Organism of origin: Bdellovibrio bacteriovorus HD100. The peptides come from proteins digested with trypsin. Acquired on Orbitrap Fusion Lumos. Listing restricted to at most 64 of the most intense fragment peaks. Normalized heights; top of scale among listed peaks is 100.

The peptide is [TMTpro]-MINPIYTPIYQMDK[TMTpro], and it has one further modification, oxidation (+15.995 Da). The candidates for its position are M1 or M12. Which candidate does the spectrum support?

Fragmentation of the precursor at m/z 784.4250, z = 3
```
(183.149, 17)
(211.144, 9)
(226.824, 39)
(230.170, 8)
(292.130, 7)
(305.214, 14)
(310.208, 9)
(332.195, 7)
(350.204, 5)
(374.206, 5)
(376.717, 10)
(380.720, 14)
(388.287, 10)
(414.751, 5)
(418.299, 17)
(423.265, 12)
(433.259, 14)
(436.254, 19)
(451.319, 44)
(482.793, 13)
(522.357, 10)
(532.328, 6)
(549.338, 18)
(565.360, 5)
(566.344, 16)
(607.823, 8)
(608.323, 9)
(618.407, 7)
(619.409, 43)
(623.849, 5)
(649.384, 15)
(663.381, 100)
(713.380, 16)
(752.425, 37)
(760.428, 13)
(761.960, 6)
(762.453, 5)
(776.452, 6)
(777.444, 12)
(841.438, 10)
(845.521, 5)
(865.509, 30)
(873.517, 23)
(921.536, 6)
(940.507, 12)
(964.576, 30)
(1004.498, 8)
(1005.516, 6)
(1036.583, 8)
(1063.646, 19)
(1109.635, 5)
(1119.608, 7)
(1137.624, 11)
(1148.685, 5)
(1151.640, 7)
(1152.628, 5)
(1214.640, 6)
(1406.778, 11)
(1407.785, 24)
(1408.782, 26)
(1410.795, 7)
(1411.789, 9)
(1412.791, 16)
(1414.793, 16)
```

Site: M12. Peptide: [TMTpro]-MINPIYTPIYQM[Oxidation]DK[TMTpro]. Compatible with b1 at 436.254, b3 at 663.381 and b5 at 873.517: M12. Not compatible: M1.

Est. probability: 0.99
Marked peaks:
m/z 305.214: tag ion
m/z 374.206: int. PIY
m/z 436.254: b1
m/z 451.319: y1
m/z 549.338: b2
m/z 566.344: y2
m/z 607.823: y7++
m/z 608.323: y7++ isotope
m/z 649.384: y3-CH4SO
m/z 663.381: b3
m/z 713.380: y3
m/z 760.428: b4
m/z 777.444: y4-CH4SO
m/z 841.438: y4
m/z 845.521: a5
m/z 873.517: b5
m/z 940.507: y5-CH4SO
m/z 1004.498: y5
m/z 1036.583: b6
m/z 1109.635: a7
m/z 1119.608: b7-H2O
m/z 1137.624: b7
m/z 1214.640: y7
Another precursor seems to contribute: [TMTpro]-LGYNLVVLDSQNNPAK[TMTpro] (3+, m/z 785.12): y2 522.357, y3 619.409, b4 752.425, b5 865.509, b6 964.576, b7 1063.646